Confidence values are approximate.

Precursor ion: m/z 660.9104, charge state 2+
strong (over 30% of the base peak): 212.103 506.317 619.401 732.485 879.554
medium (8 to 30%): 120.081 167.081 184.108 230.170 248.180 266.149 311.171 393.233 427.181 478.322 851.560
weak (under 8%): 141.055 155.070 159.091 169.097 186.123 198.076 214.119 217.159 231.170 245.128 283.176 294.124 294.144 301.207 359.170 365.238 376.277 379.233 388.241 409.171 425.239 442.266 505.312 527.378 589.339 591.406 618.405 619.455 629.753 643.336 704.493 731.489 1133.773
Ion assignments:
y2+ +VL	231.170
y4+ +PN	442.266
y5+ +F	589.339
b1+ +[TMT6plex]-Y	393.233
b2+ +L	506.317
b3+ +L	619.401
b4+ +L	732.485
b5+ +F	879.554
y4-NH3+	425.239
a1+	365.238
a2+	478.322
a3+	591.406
a4+	704.493
a5+	851.560
int. PN-CO	184.108
int. NV-CO	186.123
int. PN	212.103
int. NV	214.119
int. FP	245.128
int. PNV	311.171
int. FPN	359.170
imm F	120.081
whole tag	230.170
Peptide candidates:
- [TMT6plex]-YLLLFPNVL [0.99]
Modified residues: a TMT 6/10/11-plex tag on the N-terminus
Elemental formula: C64[13C]4H106N11[15N]O14
Bond coverage: 6 of 8
Source protein: Rho guanine nucleotide exchange factor 7 (ARHGEF7, Q14155)
Taxon: Homo sapiens
Residues whose order the peaks leave open: P6-N7, V8-L9

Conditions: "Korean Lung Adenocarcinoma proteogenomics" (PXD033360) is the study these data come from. Sample source (organism): Homo sapiens. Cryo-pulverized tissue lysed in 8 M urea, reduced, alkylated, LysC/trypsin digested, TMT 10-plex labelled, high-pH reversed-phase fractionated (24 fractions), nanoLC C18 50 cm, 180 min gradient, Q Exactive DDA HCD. Experimental condition: material: lung tissue; clinical group: never-smoker lung adenocarcinoma without EGFR or ALK alteration; extract: tryptic peptides, high-pH reversed-phase fraction, global proteome; fraction: 10. The proteins had been digested by trypsin. MS2 spectra: HCD, acquired on Q Exactive.